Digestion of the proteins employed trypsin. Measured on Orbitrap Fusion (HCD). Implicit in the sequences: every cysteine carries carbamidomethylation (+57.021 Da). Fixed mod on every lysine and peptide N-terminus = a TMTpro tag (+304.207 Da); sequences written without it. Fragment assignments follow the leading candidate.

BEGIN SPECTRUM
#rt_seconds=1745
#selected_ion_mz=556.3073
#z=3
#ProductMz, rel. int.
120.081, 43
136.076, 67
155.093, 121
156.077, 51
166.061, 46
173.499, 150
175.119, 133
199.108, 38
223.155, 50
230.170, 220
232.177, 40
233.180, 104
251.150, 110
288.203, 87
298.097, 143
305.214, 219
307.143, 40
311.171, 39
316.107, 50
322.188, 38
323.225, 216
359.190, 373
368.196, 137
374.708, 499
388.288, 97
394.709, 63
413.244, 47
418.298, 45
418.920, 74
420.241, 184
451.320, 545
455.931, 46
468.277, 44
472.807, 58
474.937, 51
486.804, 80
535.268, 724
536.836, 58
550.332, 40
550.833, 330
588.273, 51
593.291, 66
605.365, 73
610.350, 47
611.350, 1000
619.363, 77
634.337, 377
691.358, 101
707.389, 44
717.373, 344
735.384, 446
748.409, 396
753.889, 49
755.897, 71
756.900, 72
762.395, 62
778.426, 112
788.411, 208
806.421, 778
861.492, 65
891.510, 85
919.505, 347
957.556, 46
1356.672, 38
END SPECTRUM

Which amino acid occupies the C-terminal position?
K = lysine.

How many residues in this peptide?
Length: 9 residues.

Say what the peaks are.
ion	m/z
y1	451.320
y2	611.350
y3	748.409
y3++	374.708
y4	861.492
b1	420.241
b2	535.268
b3	634.337
b4	735.384
b5	806.421
b6	919.505
b4-H2O	717.373
b5-H2O	788.411
a4	707.389
a5	778.426
a6	891.510
internal LH-CO	223.155
internal LH	251.150
internal HC	298.097
internal ALH	322.188
tag ion	305.214

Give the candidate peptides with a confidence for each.
DDVTALHCK
Confidence in the match: 0.99

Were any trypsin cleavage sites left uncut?
No.